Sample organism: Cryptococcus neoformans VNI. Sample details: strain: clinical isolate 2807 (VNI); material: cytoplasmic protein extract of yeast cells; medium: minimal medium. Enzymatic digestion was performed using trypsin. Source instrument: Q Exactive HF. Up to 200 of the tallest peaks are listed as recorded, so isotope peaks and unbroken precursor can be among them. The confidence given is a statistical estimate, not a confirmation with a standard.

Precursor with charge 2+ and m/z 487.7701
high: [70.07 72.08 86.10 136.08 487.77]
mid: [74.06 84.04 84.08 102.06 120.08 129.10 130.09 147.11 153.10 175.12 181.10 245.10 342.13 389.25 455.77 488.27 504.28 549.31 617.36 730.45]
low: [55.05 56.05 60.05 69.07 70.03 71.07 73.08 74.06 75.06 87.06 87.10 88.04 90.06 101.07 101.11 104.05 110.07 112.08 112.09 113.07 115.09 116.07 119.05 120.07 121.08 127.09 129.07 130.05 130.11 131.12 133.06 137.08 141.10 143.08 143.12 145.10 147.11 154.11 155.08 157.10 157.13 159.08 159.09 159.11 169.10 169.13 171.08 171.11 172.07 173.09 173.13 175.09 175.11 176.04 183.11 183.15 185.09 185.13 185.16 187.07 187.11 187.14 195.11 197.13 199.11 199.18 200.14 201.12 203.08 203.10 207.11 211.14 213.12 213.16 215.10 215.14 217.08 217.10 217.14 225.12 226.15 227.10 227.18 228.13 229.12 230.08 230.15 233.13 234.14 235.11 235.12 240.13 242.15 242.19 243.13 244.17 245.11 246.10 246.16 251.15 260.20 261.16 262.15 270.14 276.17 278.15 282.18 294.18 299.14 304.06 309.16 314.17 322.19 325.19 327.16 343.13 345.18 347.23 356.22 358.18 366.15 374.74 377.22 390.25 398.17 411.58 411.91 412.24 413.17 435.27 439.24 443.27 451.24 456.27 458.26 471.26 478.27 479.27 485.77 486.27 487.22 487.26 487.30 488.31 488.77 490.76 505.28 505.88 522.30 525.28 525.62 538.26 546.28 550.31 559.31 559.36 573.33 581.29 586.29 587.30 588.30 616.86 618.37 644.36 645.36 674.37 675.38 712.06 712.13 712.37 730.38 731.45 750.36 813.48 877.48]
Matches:
- PM[Oxidation]LLDITR (prob. 99%)
Modified residues: oxidation on M2
Molecular formula: C42H75N11O13S
Monoisotopic mass: 973.5267 Da
Mass error: -1.0 ppm
Intensity explained: 42%
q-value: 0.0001
Organism: Cryptococcus neoformans
Neutral mass: 973.526 Da
Stretches of unproven order: none
Fragment annotation: imm P 70.07, imm P isotope 71.07, imm T 74.06, imm T isotope 75.06, imm L/I 86.10, imm L/I isotope 87.10, imm D 88.04, imm M 104.05, imm R-NH3 112.09, y1 175.12, b2-CH4SO 181.10, a2 217.10, b2 245.10, b2 isotope 246.10, y2 276.17, b3-CH4SO 294.18, b3 358.18, y3 389.25, y3 isotope 390.25, y7²⁺ 439.24, a4 443.27, precursor-CH4SO²⁺ 455.77, precursor-CH4SO²⁺ isotope 456.27, b4 471.26, precursor²⁺ 487.77, precursor²⁺ isotope 488.27, precursor²⁺ 2nd isotope 488.77, y4 504.28, y4 isotope 505.28, b5 586.29, y5 617.36, y5 isotope 618.37, y6 730.45, y6 isotope 731.45, y7-CH4SO 813.48, y7 877.48